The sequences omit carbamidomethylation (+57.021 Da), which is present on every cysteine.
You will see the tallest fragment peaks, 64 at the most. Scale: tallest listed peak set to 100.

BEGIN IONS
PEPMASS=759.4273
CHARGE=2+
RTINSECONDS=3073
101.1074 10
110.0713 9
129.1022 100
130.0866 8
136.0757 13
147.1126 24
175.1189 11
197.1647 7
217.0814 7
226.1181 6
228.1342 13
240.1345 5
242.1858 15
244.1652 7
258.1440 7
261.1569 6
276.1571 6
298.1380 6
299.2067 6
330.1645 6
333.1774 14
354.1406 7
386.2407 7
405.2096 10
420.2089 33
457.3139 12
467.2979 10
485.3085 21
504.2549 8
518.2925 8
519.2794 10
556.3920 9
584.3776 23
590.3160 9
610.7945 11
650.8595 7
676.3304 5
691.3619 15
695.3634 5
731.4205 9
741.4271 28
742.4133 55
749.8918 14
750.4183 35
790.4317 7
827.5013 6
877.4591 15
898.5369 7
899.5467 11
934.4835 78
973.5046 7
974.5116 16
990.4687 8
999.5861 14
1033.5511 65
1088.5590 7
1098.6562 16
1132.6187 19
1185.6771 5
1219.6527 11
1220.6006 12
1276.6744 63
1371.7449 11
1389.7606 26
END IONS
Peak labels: 129.1022 (y1-H2O), 934.4835 (y10), 1033.5511 (y11), 1276.6744 (y14), 750.4183 (precursor-H2O^2), 420.2089 (y4), 1389.7606 (y15), 147.1126 (y1), 584.3776 (b6), 485.3085 (b5), 1132.6187 (y12), 1098.6562 (b12), 242.1858 (b2), 691.3619 (y7), 877.4591 (y9), 999.5861 (b11), 333.1774 (y3), 457.3139 (a5), 1219.6527 (y13), 1371.7449 (b15), 101.1074 (a1), 467.2979 (b5-H2O), 519.2794 (y5), 590.3160 (y6), 130.0866 (y1-NH3), 258.1440 (y2-H2O), 790.4317 (y8), 386.2407 (b4), 827.5013 (b9), 276.1571 (y2), 299.2067 (b3), 1185.6771 (b13)
Candidates, best first:
1. KLGSVVGSVTAVSGEK, probability 99%
Molecular formula: C65H116N18O23
Cleavages seen: 15 of 15
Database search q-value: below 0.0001
Measured neutral mass: 1516.840 Da
Stretches of unproven order: none

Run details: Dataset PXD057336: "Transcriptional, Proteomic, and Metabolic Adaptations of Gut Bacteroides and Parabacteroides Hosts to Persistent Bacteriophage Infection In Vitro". The protein sample was treated with trypsin for digestion. Recorded with HCD fragmentation (instrument: Orbitrap Exploris 480).